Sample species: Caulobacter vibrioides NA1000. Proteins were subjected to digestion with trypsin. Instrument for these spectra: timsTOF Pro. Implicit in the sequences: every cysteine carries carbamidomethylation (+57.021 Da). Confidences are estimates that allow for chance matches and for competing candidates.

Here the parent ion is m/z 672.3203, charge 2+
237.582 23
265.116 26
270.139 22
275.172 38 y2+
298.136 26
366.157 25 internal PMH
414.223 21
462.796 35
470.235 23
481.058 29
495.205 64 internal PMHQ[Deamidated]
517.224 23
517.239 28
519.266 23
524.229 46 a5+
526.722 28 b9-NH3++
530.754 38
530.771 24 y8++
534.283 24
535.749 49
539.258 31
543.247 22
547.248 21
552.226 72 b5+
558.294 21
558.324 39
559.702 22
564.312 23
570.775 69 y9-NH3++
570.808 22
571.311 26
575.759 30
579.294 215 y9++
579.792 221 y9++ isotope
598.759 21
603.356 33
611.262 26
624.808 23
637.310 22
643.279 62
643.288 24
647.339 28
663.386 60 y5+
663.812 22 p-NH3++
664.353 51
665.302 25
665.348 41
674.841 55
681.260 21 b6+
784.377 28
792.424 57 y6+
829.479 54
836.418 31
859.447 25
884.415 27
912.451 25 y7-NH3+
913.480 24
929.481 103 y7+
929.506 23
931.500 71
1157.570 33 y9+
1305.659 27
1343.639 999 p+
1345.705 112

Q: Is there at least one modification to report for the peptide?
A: Yes, it is modified: deamidation on Q6.

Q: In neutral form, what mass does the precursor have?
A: The m/z less the proton mass (1.00728), all multiplied by 2, is 1342.626 Da.

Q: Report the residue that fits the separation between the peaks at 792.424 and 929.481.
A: A gap of 137.057 fits histidine (H), residue mass 137.059.

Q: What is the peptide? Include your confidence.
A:
- ADPMHQ[Deamidated]FQIQK (confidence 98%)

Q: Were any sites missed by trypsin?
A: Missed cleavages: none.

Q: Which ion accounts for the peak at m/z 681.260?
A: m/z 681.260, ion b6+, the first 6 residues (ADPMHQ), charge 1+.

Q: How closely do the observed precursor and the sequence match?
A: Against the calculated m/z of 672.3243, the error is -5.9 ppm.

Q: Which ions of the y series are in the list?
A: y2, y5, y6, y7, y8 and y9.